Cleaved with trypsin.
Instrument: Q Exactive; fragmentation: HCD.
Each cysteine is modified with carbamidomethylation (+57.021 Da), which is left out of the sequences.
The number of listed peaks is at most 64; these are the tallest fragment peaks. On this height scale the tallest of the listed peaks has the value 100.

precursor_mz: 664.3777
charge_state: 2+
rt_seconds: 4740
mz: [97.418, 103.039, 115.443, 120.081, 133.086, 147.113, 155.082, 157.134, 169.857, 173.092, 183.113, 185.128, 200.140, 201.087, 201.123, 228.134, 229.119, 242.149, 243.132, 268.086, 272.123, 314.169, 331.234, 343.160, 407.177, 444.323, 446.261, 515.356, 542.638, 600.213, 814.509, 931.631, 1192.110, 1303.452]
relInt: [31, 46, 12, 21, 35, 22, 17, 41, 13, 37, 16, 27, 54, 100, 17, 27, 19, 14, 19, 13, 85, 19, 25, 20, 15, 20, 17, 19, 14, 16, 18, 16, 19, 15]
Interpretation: AEAIEVAEALLAK (99%)
Modified residues: none
Intensity explained: 46%
Cleavages seen: 7 of 12
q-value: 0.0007
Precursor neutral mass: 1326.741 Da
Marked peaks: y(1) (147.113), a(2) (173.092), y(2)-H2O (200.140), b(2) (201.087), y(2)-NH3 (201.123), b(3) (272.123), internal EAI (314.169), y(3) (331.234), y(4) (444.323), y(5) (515.356), y(8) (814.509)